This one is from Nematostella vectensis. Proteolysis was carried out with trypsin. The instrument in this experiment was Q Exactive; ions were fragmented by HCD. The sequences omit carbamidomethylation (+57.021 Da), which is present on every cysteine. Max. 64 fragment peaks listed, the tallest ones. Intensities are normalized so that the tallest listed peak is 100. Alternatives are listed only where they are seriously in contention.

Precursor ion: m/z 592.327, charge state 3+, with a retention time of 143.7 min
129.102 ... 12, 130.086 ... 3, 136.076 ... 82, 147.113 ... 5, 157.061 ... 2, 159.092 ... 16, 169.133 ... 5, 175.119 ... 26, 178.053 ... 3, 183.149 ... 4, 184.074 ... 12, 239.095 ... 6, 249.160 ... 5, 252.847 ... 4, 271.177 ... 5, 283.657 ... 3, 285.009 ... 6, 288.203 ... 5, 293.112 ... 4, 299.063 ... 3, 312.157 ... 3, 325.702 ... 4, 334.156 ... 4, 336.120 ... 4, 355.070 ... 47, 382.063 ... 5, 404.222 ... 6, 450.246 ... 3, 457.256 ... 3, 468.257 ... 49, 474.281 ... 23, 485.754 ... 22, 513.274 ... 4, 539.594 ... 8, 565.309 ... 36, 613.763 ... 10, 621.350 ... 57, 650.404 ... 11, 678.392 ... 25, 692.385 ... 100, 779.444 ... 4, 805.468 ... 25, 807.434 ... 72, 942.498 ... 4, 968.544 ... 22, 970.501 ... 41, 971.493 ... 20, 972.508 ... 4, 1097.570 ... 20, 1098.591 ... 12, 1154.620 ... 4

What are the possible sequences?
RPVDPIEYLAFWLR (very strong)

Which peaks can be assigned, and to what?
136.076 imm. Y
159.092 imm. W
175.119 y1
271.177 y2-17
288.203 y2
293.112 internal-EY
312.157 internal-PVD
334.156 internal-FW
404.222 b7^2+
450.246 b4-18
457.256 y3-17
468.257 b4
474.281 y3
485.754 b8^2+
565.309 b5
621.350 y4
678.392 b6
692.385 y5
779.444 a7
805.468 y6
807.434 b7
942.498 a8
968.544 y7
970.501 b8
1097.570 y8
1154.620 b10

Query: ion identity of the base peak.
The ion y5 gives the peak at m/z 692.385; it corresponds to the last 5 residues (AFWLR), charge 1+.

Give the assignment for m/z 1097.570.
You are looking at y8 at m/z 1097.570, which corresponds to the last 8 residues (EYLAFWLR), charge 1+.

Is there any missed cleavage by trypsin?
None were missed.